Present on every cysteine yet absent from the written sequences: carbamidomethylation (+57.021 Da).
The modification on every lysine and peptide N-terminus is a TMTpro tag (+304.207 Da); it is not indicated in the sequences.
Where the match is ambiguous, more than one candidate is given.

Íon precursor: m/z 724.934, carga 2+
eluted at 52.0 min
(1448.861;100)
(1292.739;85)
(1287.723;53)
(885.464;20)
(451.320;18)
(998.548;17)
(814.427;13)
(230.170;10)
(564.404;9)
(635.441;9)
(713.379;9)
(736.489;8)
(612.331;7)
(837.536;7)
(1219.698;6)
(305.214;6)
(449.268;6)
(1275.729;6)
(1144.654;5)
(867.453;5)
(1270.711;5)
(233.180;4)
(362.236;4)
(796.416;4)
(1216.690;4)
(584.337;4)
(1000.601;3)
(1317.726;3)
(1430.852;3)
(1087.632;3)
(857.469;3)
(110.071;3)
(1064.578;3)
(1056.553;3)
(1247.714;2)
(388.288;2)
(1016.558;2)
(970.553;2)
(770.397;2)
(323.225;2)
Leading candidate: GSYTTALK (prob. 99%)
Mods: only the fixed ones | Share of listed intensity explained: 56% | Backbone bonds with an ion: 7 of 7 | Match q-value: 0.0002 | Observed mass: 1447.853 Da
Annotated peaks: {"y1": 451.320, "y2": 564.404, "y3": 635.441, "y4": 736.489, "y5": 837.536, "y6": 1000.601, "y7": 1087.632, "b1": 362.236, "b2": 449.268, "b3": 612.331, "b4": 713.379, "b5": 814.427, "b6": 885.464, "b7": 998.548, "b5-H2O": 796.416, "b6-H2O": 867.453, "a3": 584.337, "a6": 857.469, "a7": 970.553, "precursor": 1448.861, "intact tag": 305.214}

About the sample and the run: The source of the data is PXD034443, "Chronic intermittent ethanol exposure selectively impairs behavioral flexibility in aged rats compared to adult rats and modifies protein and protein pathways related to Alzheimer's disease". The sample comes from Rattus norvegicus. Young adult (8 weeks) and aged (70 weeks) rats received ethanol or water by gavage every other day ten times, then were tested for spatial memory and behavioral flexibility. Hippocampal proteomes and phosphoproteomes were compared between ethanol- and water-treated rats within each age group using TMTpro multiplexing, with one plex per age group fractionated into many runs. Sample conditions: material: hippocampus; time: young adult (8 weeks old at start); tmt mix: ethanol gavage and water gavage rats; fraction: 10. Digestion enzyme: trypsin. MS/MS acquired on Q Exactive HF.